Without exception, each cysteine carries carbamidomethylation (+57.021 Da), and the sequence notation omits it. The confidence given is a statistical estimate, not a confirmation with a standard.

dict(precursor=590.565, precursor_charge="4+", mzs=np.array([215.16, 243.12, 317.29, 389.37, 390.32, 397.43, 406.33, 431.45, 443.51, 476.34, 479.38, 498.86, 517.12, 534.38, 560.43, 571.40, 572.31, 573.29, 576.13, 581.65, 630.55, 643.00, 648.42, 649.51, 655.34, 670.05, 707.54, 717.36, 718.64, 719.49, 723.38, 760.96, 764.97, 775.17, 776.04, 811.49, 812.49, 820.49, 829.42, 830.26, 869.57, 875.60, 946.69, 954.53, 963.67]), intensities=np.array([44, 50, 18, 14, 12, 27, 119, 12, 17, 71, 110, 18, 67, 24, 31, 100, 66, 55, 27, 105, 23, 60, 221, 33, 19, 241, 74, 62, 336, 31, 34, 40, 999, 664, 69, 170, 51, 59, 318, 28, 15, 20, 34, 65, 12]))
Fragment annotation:
- 406.33: y7^2
- 476.34: y4
- 479.38: b14^3
- 571.40: b16^3
- 648.42: y6
- 649.51: y6 13C
- 670.05: b13^2
- 718.64: b14^2
- 775.17: b15^2
- 811.49: y7
- 812.49: y7 13C
- 820.49: y15^2
- 954.53: b9
Assignment: VHLAEIGHPVIGDPLYGDSTLR 0.90
Elemental formula: C106H167N29O32; Calculated monoisotopic mass: 2358.2332 Da; Share of listed intensity explained: 48%; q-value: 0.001; Source protein: RNA pseudouridylate synthase (NWMN_1742, A0A0H3K905); Order not shown by the fragments: V1-G7, H8-P9, V10-D13, G17-D18, S19-R22

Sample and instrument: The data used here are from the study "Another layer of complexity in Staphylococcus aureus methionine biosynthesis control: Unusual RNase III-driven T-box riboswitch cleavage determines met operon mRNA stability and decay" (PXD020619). Species sampled: Staphylococcus aureus subsp. aureus str. Newman. The sample: strain: Newman; material: cells; medium: chemically defined medium without methionine; treatment: methionine addition after methionine deprivation; dose: 10 mM methionine. Enzymatic digestion was performed using trypsin. Fragment tolerance: 0.5 m/z.